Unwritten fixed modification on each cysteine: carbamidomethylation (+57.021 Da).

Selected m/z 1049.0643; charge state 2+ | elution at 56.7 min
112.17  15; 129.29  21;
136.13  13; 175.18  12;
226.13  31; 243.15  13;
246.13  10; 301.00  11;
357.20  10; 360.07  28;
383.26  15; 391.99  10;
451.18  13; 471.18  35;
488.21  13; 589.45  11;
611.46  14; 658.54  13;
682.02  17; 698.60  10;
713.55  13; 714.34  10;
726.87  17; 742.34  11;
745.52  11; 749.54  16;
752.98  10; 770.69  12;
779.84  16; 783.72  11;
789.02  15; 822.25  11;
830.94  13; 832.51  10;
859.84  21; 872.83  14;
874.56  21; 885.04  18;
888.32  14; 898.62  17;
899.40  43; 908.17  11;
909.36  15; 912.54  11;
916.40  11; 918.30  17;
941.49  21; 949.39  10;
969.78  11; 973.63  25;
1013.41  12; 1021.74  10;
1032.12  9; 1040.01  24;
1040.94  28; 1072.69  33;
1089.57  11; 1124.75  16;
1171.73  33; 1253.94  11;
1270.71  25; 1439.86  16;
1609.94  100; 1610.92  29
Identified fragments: 175.18 (y1 +R), 658.54 (y6), 745.52 (y7 +S), 874.56 (y8 +E), 973.63 (y9 +V), 1072.69 (y10 +V), 1171.73 (y11 +V), 1270.71 (y12 +V), 1609.94 (y15 +PEL), 488.21 (b5), 1124.75 (b11), 1439.86 (b14 +VES), 357.20 (y3-18), 471.18 (b5-17), 898.62 (a9), 246.13 (b3 or y2), 1040.01 (precursor-18^2), 1610.92 (y15 isotope)
Leading candidate: ASSNKPELVVVVESPVSEAR (prob. 0.99)
Mods: none | Error: +1.3 ppm | Matched intensity: 39% | Bond coverage: 9 of 19 | Precursor neutral mass: 2096.114 Da | Order taken from the database: A1-K5, P6-L8, P15-A19

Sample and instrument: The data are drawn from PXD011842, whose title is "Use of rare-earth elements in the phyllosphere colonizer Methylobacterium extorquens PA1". Source organism: Methylorubrum extorquens PA1. Conditions of this sample: strain: PA1; material: bacterial cells. Peptides were generated by digestion with trypsin. Instrument: Orbitrap Fusion; fragmentation: HCD. The fragment scans are low resolution (about ±0.5 m/z).